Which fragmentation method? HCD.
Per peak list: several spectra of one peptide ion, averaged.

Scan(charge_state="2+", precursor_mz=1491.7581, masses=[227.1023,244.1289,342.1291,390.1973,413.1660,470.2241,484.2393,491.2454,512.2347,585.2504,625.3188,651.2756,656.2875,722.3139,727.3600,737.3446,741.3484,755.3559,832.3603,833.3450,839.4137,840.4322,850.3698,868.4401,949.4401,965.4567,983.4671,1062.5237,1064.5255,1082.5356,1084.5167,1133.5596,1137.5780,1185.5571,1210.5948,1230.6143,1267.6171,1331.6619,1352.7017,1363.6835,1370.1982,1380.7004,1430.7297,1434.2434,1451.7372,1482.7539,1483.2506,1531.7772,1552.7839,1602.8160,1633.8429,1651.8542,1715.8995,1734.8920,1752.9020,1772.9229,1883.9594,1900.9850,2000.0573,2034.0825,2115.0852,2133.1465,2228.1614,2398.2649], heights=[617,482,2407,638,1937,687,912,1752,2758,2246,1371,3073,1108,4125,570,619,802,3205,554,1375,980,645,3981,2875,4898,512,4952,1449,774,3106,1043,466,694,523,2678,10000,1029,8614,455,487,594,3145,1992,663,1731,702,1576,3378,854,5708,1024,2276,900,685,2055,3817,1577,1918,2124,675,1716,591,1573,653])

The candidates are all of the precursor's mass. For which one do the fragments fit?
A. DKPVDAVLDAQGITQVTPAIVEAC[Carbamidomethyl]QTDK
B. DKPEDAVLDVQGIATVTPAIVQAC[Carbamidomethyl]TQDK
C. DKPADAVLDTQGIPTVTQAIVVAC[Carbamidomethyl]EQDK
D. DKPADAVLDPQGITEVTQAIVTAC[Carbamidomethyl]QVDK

B (DKPEDAVLDVQGIATVTPAIVQAC[Carbamidomethyl]TQDK). Totals of matched b and y ions: 6 for A, 39 for B, 4 for C and 3 for D.

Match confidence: very strong
Fragment annotation: b2-NH3 = 227.1023 | b2 = 244.1289 | int(PED) = 342.1291 | y3 = 390.1973 | int(PEDA) = 413.1660 | b4 = 470.2241 | y4 = 491.2454 | int(PEDAV) = 512.2347 | b5 = 585.2504 | int(PEDAVL) = 625.3188 | y5 = 651.2756 | b6 = 656.2875 | y6 = 722.3139 | a7 = 727.3600 | b7-H2O = 737.3446 | b7 = 755.3559 | y7-H2O = 832.3603 | y7-NH3 = 833.3450 | y7 = 850.3698 | b8 = 868.4401 | y8 = 949.4401 | b9-H2O = 965.4567 | b9 = 983.4671 | y9 = 1062.5237 | b10-H2O = 1064.5255 | b10 = 1082.5356 | y10 = 1133.5596 | b11 = 1210.5948 | y11 = 1230.6143 | b12 = 1267.6171 | y12 = 1331.6619 | a13 = 1352.7017 | b13-NH3 = 1363.6835 | y26 2+ = 1370.1982 | b13 = 1380.7004 | y13 = 1430.7297 | y27 2+ = 1434.2434 | b14 = 1451.7372 | parent-H2O 2+ = 1482.7539 | parent-NH3 2+ = 1483.2506 | y14 = 1531.7772 | b15 = 1552.7839 | y15 = 1602.8160 | b16-H2O = 1633.8429 | b16 = 1651.8542 | y16 = 1715.8995 | b17-H2O = 1734.8920 | b17 = 1752.9020 | y17 = 1772.9229 | y18-NH3 = 1883.9594 | y18 = 1900.9850 | y19 = 2000.0573 | b20 = 2034.0825 | y20 = 2115.0852 | b21 = 2133.1465 | y21 = 2228.1614 | y23 = 2398.2649